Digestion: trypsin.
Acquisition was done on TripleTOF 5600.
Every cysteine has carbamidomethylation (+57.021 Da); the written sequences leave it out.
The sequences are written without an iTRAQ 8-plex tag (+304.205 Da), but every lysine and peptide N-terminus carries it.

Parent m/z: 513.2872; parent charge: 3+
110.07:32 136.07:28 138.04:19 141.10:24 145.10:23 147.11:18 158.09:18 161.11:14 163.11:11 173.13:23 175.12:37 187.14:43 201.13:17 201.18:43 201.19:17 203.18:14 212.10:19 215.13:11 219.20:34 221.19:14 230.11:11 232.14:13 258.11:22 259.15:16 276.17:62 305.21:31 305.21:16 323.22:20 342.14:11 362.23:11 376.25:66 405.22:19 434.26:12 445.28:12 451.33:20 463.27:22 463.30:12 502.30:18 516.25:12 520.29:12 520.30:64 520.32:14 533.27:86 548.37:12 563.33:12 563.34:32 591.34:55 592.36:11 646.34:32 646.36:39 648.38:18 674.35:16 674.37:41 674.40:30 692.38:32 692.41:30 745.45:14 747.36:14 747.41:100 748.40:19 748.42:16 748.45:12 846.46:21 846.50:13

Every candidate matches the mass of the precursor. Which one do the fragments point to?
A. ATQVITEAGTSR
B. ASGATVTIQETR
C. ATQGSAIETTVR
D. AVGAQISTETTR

The answer is B. Counting the matched b and y ions gives 2 for A, 11 for B, 2 for C and 3 for D.

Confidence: good
Interpreted peaks: 175.12 -> y1, 276.17 -> y2, 533.27 -> y4, 646.36 -> y5, 747.41 -> y6, 846.46 -> y7, 376.25 -> b1, 463.27 -> b2, 520.30 -> b3, 591.34 -> b4, 692.38 -> b5, 158.09 -> y1-NH3, 259.15 -> y2-NH3, 516.25 -> y4-NH3, 502.30 -> b3-H2O, 674.37 -> b5-H2O, 563.34 -> a4, 173.13 -> internal-TV-CO, 201.13 -> internal-TV, 212.10 -> internal-GAT-H2O, 230.11 -> internal-GAT, 258.11 -> internal-QE